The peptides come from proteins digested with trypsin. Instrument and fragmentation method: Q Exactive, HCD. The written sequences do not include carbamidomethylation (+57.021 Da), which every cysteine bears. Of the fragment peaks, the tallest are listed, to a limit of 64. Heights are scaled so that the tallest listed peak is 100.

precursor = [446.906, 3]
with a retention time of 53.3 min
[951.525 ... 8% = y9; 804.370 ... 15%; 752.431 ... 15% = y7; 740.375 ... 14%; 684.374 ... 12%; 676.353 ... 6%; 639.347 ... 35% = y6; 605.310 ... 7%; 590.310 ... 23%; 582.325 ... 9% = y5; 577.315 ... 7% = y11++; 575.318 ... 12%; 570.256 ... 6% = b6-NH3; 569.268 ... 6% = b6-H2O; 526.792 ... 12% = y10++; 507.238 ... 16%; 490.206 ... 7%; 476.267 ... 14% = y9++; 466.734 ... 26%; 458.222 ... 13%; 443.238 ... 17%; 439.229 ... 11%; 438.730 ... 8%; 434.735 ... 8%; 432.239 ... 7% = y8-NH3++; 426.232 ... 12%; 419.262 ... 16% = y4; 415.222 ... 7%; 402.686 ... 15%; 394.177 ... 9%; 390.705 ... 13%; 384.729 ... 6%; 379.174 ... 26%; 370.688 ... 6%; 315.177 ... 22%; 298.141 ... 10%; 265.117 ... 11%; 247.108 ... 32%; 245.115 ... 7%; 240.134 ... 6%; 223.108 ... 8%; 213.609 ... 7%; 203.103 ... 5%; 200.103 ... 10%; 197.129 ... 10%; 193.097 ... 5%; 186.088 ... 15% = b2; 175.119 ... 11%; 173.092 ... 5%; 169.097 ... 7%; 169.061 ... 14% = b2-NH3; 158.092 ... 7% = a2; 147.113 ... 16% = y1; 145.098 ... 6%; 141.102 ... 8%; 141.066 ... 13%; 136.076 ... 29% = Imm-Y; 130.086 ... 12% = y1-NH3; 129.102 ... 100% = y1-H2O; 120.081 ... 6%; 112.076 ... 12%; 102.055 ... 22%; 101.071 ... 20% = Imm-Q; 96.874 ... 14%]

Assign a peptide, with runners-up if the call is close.
ANTTAQIGYGSKK - very high

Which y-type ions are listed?
y1, y4, y5, y6, y7, y9, y10 and y11.